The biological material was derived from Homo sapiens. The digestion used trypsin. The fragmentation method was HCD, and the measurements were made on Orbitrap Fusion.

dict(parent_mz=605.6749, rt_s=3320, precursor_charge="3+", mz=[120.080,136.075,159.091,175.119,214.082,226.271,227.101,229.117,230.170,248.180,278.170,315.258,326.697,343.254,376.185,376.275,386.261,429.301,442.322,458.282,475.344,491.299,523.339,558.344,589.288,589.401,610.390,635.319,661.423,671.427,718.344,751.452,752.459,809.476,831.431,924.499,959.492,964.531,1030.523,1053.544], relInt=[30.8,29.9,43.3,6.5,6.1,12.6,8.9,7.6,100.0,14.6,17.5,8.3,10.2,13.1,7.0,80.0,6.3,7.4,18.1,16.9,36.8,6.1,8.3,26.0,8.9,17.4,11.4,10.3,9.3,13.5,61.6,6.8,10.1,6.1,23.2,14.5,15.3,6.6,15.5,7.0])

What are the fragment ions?
376.275 (y1 +K(+229.16)); 475.344 (y2 +V); 661.423 (y3 +W); 343.254 (b1 +(+229.16)-I); 442.322 (b2 +V); 752.459 (b4 +FY); 809.476 (b5 +G); 924.499 (b6 +D); 1053.544 (b7 +E); 315.258 (a1); 120.080 (imm F); 136.075 (imm Y); 159.091 (imm W); 230.170 (cleaved tag)

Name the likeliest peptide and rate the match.
(+229.16)-IVFYGDETWVK(+229.16)
Confidence: firm

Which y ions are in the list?
y1, y2 and y3.